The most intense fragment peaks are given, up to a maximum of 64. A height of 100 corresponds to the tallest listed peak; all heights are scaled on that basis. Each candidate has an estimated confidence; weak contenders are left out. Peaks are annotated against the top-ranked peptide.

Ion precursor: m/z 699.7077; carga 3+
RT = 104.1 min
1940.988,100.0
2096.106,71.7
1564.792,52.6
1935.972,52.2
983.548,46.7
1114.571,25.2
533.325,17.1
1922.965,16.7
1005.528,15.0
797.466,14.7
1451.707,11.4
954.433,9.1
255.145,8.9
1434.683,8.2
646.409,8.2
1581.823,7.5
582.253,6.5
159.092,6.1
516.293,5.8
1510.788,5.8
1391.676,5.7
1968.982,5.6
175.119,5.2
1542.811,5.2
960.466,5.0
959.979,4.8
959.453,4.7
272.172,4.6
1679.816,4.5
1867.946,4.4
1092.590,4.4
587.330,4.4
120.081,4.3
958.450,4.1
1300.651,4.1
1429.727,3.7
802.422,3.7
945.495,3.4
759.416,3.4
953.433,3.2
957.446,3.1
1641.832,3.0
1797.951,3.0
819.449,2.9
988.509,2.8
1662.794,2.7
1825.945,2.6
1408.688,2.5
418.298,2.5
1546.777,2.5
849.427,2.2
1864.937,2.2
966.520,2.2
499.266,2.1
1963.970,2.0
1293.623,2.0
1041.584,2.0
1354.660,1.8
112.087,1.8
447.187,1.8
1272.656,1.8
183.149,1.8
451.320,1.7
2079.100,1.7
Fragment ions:
m/z 175.12: y1 +R
m/z 272.17: y2 +P
m/z 516.29: y4 +PF
m/z 587.33: y5 +A
m/z 797.47: y7 +PI
m/z 983.55: y8 +W
m/z 1354.66: y11 +SFD(+21.98)
m/z 1451.71: y12 +P
m/z 1564.79: y13 +I
m/z 1679.82: y14 +D
m/z 418.30: b1 +(+304.21)-I
m/z 533.33: b2 +D
m/z 646.41: b3 +I
m/z 1114.57: b7
m/z 1300.65: b8 +W
m/z 1510.79: b10 +PI
m/z 1581.82: b11 +A
m/z 1825.95: b13 +PF
m/z 255.15: y2-NH3
m/z 499.27: y4-NH3
m/z 966.52: y8-NH3
m/z 1434.68: y12-NH3
m/z 1546.78: y13-H2O
m/z 1662.79: y14-NH3
m/z 1272.66: a8
m/z 1797.95: a13
m/z 112.09: R-NH3 immonium
m/z 120.08: F immonium
m/z 159.09: W immonium
Likeliest peptide: (+304.21)-IDIPSFDWPIAPFPR with a sodium ion in place of a proton (+21.982 Da) (unlocalised)
P(correct): 90%
Protein: 4-aminobutyrate aminotransferase, mitochondrial (Abat, P50554); Position in protein: 236-250

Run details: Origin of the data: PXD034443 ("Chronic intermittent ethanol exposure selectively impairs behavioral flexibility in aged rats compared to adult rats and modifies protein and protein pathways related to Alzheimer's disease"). Sample source (organism): Rattus norvegicus. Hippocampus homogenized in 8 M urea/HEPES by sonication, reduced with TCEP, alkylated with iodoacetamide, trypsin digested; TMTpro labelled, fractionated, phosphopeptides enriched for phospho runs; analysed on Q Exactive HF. Conditions of this sample: material: hippocampus; time: young adult (8 weeks old at start); tmt mix: ethanol gavage and water gavage rats; fraction: 15. Cleaved with trypsin. Spectra from Q Exactive HF.